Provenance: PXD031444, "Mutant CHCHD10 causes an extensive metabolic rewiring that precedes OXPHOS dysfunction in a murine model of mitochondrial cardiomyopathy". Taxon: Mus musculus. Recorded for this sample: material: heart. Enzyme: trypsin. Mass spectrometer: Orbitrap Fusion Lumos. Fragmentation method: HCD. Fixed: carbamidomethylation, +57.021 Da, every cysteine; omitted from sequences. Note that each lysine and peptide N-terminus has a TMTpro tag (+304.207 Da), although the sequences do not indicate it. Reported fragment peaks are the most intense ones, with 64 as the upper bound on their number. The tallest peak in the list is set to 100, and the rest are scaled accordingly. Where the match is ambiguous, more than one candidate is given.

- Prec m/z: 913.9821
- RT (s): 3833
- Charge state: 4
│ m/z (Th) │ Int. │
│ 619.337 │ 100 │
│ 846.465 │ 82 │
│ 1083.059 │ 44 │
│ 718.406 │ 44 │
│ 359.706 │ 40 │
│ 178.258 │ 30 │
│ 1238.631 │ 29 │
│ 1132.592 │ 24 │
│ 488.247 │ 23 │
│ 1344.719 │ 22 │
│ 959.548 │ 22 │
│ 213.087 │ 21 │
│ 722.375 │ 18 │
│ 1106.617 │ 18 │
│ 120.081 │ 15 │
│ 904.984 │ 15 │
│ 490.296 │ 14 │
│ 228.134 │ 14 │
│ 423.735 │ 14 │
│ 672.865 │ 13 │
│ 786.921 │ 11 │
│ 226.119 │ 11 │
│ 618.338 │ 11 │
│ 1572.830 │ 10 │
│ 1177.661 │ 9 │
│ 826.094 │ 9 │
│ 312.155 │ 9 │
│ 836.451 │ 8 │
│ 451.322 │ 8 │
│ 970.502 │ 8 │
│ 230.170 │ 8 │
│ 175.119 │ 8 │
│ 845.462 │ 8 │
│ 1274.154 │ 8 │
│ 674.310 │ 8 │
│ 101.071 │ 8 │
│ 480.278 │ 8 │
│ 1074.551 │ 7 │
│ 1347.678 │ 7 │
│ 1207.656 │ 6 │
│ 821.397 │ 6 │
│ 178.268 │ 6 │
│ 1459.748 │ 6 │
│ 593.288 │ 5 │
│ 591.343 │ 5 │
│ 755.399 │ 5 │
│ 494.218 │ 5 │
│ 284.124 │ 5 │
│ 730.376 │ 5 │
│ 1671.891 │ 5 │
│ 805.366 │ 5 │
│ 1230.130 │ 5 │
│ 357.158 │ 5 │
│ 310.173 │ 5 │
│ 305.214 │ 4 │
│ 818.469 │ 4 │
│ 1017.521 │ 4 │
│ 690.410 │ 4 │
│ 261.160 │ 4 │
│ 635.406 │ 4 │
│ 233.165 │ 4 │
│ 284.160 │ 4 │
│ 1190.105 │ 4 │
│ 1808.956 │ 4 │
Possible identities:
1. GGAEVQIFAPDVPQMHVIDHTKGEPSER 99%
Mods: only the fixed ones
Elemental formula: C148[13C]14H256N40[15N]4O49S
Calculated mass: 3651.8965 Da
Intensity explained: 82%
Observed mass: 3651.899 Da
Residues whose order the peaks leave open: G1-A3, P13-Q14, G23-E24, P25-E27
Annotated peaks:
m/z 101.071: Q immonium
m/z 120.081: F immonium
m/z 175.119: y1
m/z 213.087: int(PD)
m/z 226.119: int(PQ)
m/z 228.134: int(VQ)
m/z 233.165: int(IF-CO)
m/z 261.160: int(IF)
m/z 284.124: int(APD)
m/z 305.214: whole tag
m/z 312.155: int(PDV)
m/z 357.158: int(PQM)
m/z 488.247: y4
m/z 490.296: b3
m/z 494.218: int(PQMH)
m/z 591.343: a4
m/z 593.288: int(PQMHV)
m/z 619.337: b4
m/z 672.865: y9++
m/z 674.310: y6
m/z 690.410: a5
m/z 718.406: b5
m/z 722.375: y16+++
m/z 730.376: y10++
m/z 755.399: y17+++
m/z 786.921: y11++
m/z 818.469: a6
m/z 826.094: y19+++
m/z 836.451: y12++
m/z 846.465: b6
m/z 904.984: y13++
m/z 959.548: b7
m/z 970.502: y14++
m/z 1074.551: y16-NH3++
m/z 1083.059: y16++
m/z 1106.617: b8
m/z 1132.592: y17++
m/z 1177.661: b9
m/z 1190.105: y18++
m/z 1207.656: y8
m/z 1230.130: y19-NH3++
m/z 1238.631: y19++
m/z 1274.154: b21++
m/z 1344.719: y9
m/z 1347.678: y21++
m/z 1459.748: y10
m/z 1572.830: y11
m/z 1671.891: y12
m/z 1808.956: y13